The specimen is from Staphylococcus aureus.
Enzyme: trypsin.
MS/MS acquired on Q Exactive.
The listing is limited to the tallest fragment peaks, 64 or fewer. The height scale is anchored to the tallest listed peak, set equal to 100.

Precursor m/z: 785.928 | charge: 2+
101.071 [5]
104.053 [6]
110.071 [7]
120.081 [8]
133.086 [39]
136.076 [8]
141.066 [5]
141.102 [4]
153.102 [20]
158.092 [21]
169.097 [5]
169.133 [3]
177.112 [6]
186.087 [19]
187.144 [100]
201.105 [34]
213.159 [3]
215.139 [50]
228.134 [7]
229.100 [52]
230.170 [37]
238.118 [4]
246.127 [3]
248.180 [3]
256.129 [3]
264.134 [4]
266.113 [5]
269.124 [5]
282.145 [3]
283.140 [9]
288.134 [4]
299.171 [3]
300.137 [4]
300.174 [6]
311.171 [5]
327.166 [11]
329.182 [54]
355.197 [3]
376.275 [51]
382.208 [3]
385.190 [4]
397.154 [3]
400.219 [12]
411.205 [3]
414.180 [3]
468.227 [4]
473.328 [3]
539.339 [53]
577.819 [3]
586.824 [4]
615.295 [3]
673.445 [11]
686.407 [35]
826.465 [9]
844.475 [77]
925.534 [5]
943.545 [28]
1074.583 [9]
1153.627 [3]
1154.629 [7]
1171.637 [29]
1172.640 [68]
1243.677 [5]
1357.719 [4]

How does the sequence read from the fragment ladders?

For precursor m/z 785.928 and charge 2+: neutral mass 1569.841 Da.

The y-ion series, read from the C-terminus, with a start of 19.018 (water plus a proton):
y1 376.275: +357.257 = K(+229.16)
y2 539.339: +163.064 = Y
y3 686.407: +147.068 = F
y5 844.475: +158.068 = possibly A + S, or G + T (order not shown)
y6 943.545: +99.070 = V
y7 1074.583: +131.038 = M
y8 1171.637: +97.054 = P
Taking the last y ion from MH+ leaves 399.21 = a stretch of undetermined residues

b series, read from the N-terminus, starting from a proton (1.007):
b2 215.139: +214.132 = possibly L/I + T (order not shown)
b3 329.182: +114.043 = N
b4 400.219: +71.037 = A

These singly charged ions give only part of the sequence: [214.132]NAPMV[158.068]FYK[+229.1629].

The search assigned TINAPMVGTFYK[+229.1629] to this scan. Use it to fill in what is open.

214.132 = TI (calculated 214.132)
158.068 = GT (calculated 158.069)
Whole peptide: calculated 1569.843 Da, measured 1569.841.

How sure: 99%
Ions assigned: 376.275 y1; 539.339 y2; 686.407 y3; 844.475 y5; 943.545 y6; 1074.583 y7; 1171.637 y8; 215.139 b2; 329.182 b3; 400.219 b4; 826.465 y5-H2O; 925.534 y6-H2O; 1153.627 y8-H2O; 311.171 b3-H2O; 382.208 b4-H2O; 187.144 a2; 141.102 int(AP-CO); 158.092 int(NA-CO); 169.097 int(AP); 186.087 int(NA); 201.105 int(PM-CO); 228.134 int(IN); 229.100 int(PM); 283.140 int(NAP); 299.171 int(INA); 300.137 int(APM); 385.190 int(PMVG); 414.180 int(NAPM); 104.053 M immonium; 120.081 F immonium; 136.076 Y immonium; 230.170 cleaved tag